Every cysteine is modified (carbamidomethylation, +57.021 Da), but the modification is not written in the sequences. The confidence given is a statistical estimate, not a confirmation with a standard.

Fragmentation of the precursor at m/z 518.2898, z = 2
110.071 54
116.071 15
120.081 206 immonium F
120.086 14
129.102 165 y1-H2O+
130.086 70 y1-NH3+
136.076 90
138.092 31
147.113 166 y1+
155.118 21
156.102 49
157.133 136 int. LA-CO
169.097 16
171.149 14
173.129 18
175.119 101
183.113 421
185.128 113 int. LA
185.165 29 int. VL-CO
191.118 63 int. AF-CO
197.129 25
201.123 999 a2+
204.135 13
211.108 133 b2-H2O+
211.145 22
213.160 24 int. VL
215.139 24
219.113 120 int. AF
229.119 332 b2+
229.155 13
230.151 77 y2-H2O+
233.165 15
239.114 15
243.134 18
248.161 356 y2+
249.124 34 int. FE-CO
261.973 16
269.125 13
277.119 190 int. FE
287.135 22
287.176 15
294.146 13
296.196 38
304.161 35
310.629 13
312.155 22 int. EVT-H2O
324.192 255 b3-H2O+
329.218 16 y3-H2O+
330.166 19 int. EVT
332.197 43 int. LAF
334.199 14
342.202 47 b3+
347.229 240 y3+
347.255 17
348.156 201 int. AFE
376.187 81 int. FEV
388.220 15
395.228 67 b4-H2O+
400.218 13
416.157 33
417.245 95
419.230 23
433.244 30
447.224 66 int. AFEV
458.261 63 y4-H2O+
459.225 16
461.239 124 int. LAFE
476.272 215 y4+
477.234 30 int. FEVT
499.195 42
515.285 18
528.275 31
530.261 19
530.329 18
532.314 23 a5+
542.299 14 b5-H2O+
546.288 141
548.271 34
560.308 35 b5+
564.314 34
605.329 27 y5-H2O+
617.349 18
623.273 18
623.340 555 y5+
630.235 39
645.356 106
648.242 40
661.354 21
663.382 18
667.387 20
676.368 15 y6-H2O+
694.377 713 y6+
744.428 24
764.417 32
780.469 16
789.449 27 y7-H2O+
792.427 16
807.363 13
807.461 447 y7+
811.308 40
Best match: EVLAFEVTK
Estimated confidence: very high
Chemical formula: C48H78N10O15
Calculated mass: 1034.5648 Da
Mass error: +0.2 ppm
Bond coverage: 7 of 8
Neutral mass: 1034.565 Da
Order taken from the database: E1-V2

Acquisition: Enzyme used for proteolysis: trypsin. Acquisition details: instrument Orbitrap Exploris 480, fragmentation HCD.